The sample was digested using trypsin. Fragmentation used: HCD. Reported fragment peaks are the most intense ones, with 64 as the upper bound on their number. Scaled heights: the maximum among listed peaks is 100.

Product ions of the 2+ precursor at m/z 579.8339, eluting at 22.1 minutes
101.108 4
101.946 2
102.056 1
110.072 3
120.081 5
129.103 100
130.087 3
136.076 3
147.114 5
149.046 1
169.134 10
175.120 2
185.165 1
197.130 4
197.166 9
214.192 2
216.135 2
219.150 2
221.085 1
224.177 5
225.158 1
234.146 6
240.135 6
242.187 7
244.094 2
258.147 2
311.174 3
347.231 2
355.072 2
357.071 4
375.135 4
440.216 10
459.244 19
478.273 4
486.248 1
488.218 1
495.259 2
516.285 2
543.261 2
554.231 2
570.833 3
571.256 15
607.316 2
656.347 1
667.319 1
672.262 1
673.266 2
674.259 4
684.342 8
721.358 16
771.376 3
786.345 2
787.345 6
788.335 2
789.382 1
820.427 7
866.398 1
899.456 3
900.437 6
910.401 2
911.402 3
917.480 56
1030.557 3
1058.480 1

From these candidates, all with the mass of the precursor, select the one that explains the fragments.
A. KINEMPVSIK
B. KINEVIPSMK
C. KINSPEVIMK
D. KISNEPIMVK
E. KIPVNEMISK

E, namely KIPVNEMISK.

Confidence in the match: 0.99
Explained peaks:
| m/z | ion |
|---|---|
| 147.114 | y1 |
| 234.146 | y2 |
| 347.231 | y3 |
| 478.273 | y4 |
| 607.316 | y5 |
| 721.358 | y6 |
| 820.427 | y7 |
| 917.480 | y8 |
| 459.244 | y8^2 |
| 1030.557 | y9 |
| 242.187 | b2 |
| 129.103 | y1-H2O |
| 130.087 | y1-NH3 |
| 216.135 | y2-H2O |
| 224.177 | b2-H2O |
| 225.158 | b2-NH3 |
| 101.108 | a1 |
| 214.192 | a2 |
| 570.833 | p-H2O^2 |
| 311.174 | int. PVN |
| 375.135 | int. NEM |
| 440.216 | int. PVNE |
| 488.218 | int. NEMI |
| 571.256 | int. PVNEM |
| 684.342 | int. PVNEMI |
| 102.056 | immonium E |